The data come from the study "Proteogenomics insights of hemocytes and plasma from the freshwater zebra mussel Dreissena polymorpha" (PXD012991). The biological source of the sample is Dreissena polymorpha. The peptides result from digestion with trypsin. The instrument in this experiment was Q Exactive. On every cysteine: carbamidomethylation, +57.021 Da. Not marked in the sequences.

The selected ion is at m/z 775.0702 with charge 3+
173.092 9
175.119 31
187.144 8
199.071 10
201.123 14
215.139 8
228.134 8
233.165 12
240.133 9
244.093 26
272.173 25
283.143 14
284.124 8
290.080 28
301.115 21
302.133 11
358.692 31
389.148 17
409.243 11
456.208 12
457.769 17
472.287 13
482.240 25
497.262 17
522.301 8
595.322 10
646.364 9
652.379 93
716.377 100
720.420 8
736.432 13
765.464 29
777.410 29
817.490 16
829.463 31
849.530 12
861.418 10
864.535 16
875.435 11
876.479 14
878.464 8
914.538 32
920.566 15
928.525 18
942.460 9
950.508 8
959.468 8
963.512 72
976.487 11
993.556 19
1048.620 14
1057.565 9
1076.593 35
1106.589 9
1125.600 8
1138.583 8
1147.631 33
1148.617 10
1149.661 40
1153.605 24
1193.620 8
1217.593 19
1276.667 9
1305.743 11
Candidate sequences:
* FYK(+43.01)LLNNGLCEVIPM(+15.99)TVPR (prob. 0.75)
* (+43.01)-FYKLLNNGLCEVIPM(+15.99)TVPR (prob. 0.10)
Protein match: Coronin (DPMN_178952, A0A9D4EDQ1)
Species: Dreissena polymorpha
Precursor neutral mass: 2322.189 Da
Assignments for the leading candidate:
175.119 y1
228.134 y4-NH3(2+)
272.173 y2
283.143 a2
358.692 y6(2+)
389.148 int CEV
472.287 y4
482.240 b3
497.262 b8(2+)
595.322 b4
652.379 y6-CH4SO
716.377 y6
765.464 y7-CH4SO
829.463 y7
864.535 y8-CH4SO
928.525 y8
976.487 b8-NH3
1057.565 y9
1106.589 b9
1153.605 y10-CH4SO
1217.593 y10